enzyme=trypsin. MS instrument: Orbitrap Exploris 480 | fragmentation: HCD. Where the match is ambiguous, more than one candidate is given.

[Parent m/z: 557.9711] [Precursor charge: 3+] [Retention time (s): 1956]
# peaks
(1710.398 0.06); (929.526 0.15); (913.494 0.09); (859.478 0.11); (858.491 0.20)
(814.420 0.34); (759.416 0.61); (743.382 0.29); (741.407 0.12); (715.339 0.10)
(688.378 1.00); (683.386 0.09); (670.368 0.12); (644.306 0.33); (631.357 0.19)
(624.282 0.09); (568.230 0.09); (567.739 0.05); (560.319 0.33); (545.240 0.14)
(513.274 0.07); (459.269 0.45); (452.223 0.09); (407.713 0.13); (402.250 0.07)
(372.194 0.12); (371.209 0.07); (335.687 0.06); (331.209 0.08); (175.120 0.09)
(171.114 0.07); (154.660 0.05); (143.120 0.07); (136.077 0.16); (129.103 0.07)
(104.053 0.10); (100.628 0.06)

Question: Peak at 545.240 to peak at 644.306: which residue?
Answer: The match is valine (V): gap 99.066, residue mass 99.068.

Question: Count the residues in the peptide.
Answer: It contains 19 residues.

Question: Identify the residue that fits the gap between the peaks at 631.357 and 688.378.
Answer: The spacing comes out at 57.021. That corresponds to glycine (G), residue mass 57.021.

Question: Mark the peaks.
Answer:
m/z 175.120: y1
m/z 331.209: y3
m/z 402.250: y4
m/z 459.269: y5
m/z 560.319: y6
m/z 631.357: y7
m/z 688.378: y8
m/z 759.416: y9
m/z 858.491: y10
m/z 929.526: y11
m/z 545.240: b6
m/z 644.306: b7
m/z 743.382: b8
m/z 814.420: b9
m/z 913.494: b10
m/z 670.368: y8-H2O
m/z 335.687: y8-H2O^2
m/z 741.407: y9-H2O
m/z 371.209: y9-H2O^2
m/z 143.120: internal-VA-CO
m/z 171.114: internal-VA
m/z 104.053: immonium M

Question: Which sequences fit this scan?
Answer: {"MGGGELVVAVAGATGAVGR": "near certain"}

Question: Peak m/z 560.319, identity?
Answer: It is y6 at m/z 560.319: the last 6 residues (TGAVGR), charge 1+.